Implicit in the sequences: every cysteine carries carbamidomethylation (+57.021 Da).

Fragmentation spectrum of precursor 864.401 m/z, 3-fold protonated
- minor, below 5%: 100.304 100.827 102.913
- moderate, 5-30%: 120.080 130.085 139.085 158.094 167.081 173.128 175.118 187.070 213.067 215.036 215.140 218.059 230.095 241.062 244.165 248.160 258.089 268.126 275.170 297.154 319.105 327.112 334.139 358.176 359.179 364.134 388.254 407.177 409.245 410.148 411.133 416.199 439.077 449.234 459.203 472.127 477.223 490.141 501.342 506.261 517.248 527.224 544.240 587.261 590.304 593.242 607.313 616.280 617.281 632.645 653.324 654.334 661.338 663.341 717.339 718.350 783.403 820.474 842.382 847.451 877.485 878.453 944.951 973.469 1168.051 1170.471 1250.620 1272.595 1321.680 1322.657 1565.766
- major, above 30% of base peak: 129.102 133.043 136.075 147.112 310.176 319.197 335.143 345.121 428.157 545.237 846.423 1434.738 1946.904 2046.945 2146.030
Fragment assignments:
2046.945 → y18
310.176 → y2
545.237 → b5
345.121 → b3
147.112 → y1
428.157 → b4-H2O
129.102 → y1-H2O
136.075 → Imm-Y
1434.738 → y13
133.043 → a1
2146.030 → y19
1321.680 → y12
1250.620 → y11
258.089 → b2
130.085 → y1-NH3
230.095 → a2
973.469 → y17^2+
527.224 → b5-H2O
327.112 → b3-H2O
783.403 → y14^2+
409.245 → y3
661.338 → y12^2+
1565.766 → y14
297.154 → internal-PQA
319.105 → internal-TGC
218.059 → internal-GC
877.485 → y8
944.951 → y16^2+
Proposed peptide: CPSTVTGCYMLACGRPQATAVYK
Certainty: 99%
PTMs: only the fixed ones
Molecular formula: C109H175N31O34S4
Monoisotopic mass: 2590.1801 Da
Observed mass: 2590.181 Da
Order not shown by the fragments: C1-P2, C8-Y9, C13-R15, P16-A20

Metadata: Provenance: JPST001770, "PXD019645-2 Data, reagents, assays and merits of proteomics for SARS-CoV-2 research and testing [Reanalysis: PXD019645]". The study provides deep-scale proteomes of cell lines used in SARS-CoV-2 research (Calu-3, Caco-2, ACE2-transfected A549 and Vero E6) and follows proteome changes in Vero E6 cells on viral infection. It also builds spectral libraries for DIA and PRM assays of SARS-CoV-2 proteins. Enzyme used for proteolysis: trypsin. The spectra were recorded on Orbitrap Fusion Lumos.